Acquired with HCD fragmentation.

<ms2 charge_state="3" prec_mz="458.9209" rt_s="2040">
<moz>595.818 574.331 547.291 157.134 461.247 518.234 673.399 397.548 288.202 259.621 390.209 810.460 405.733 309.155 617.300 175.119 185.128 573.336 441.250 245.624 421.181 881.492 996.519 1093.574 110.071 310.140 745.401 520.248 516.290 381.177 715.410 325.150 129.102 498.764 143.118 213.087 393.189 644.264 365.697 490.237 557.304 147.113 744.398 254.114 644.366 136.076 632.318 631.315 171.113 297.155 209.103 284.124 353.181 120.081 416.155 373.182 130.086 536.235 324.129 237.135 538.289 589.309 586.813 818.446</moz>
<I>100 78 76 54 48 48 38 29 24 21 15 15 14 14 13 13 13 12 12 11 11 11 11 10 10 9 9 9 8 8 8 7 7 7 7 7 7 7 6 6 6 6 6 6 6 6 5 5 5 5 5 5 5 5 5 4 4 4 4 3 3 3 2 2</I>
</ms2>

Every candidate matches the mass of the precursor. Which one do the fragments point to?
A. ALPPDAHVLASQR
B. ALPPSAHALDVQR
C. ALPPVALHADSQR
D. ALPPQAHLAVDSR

(A)
The b and y ions that match come to 15 for A, 8 for B, 8 for C and 8 for D.

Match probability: 0.99
Labelled peaks:
| m/z | ion |
|---|---|
| 110.07 | imm H |
| 157.13 | a2 |
| 175.12 | y1 |
| 185.13 | b2 |
| 209.10 | AH internal |
| 213.09 | PD internal |
| 237.14 | HV internal |
| 284.12 | PDA internal |
| 310.14 | PPD internal |
| 324.13 | DAH internal |
| 373.18 | y3-NH3 |
| 381.18 | PPDA internal |
| 390.21 | y3 |
| 397.55 | y11^3+ |
| 405.73 | y7^2+ |
| 421.18 | PDAH internal |
| 441.25 | y8^2+ |
| 461.25 | y4 |
| 498.76 | y9^2+ |
| 518.23 | PPDAH internal |
| 520.25 | PDAHV internal |
| 538.29 | y10-H2O^2+ |
| 547.29 | y10^2+ |
| 557.30 | y5-NH3 |
| 574.33 | y5 |
| 586.81 | y11-H2O^2+ |
| 595.82 | y11^2+ |
| 617.30 | PPDAHV internal |
| 673.40 | y6 |
| 810.46 | y7 |
| 881.49 | y8 |
| 996.52 | y9 |
| 1093.57 | y10 |